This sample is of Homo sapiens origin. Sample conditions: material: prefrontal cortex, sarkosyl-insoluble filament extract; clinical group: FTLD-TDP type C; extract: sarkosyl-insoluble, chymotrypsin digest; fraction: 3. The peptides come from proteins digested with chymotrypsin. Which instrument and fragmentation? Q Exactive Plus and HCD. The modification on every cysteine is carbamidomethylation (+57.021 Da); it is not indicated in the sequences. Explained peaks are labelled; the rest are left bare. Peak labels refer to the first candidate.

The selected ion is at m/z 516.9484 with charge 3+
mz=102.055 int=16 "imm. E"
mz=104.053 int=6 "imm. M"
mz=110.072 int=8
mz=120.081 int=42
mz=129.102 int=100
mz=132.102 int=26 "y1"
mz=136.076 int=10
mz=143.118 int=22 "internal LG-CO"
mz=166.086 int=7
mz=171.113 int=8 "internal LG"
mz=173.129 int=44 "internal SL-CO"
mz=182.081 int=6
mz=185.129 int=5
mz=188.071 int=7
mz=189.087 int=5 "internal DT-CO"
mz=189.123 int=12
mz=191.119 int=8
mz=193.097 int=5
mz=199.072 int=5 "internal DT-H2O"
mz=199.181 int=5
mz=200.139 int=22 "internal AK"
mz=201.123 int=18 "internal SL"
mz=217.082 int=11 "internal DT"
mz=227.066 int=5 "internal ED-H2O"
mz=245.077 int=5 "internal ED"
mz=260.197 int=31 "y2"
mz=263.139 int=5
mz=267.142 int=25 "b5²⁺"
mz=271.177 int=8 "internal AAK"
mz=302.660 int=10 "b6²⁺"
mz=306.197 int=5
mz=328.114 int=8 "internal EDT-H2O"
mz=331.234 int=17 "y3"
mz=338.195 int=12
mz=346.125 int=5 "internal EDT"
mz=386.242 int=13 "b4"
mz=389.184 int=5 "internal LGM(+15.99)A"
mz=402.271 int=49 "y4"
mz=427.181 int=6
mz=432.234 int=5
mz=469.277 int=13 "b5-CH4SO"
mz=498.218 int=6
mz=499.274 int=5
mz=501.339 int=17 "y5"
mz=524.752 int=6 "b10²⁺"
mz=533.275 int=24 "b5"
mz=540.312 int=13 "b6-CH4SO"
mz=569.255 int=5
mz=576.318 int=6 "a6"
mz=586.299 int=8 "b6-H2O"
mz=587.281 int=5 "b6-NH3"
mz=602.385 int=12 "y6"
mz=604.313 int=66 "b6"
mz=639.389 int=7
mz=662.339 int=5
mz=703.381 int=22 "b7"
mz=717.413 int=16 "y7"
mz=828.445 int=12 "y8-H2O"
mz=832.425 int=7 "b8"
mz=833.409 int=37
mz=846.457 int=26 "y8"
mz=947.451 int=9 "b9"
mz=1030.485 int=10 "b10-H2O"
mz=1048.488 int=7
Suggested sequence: KSLGM(+15.99)AVEDTVAAKL, 99%
Modified residues: oxidation on M5 | Theoretical neutral mass: 1547.8229 Da | Precursor error: +0.3 ppm | Backbone bonds with an ion: 11 of 14 | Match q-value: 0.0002 | From protein: Ketimine reductase mu-crystallin (CRYM, Q14894) | Organism: Homo sapiens | Measured neutral mass: 1547.823 Da | Order not fixed by the main ion series: K1-G4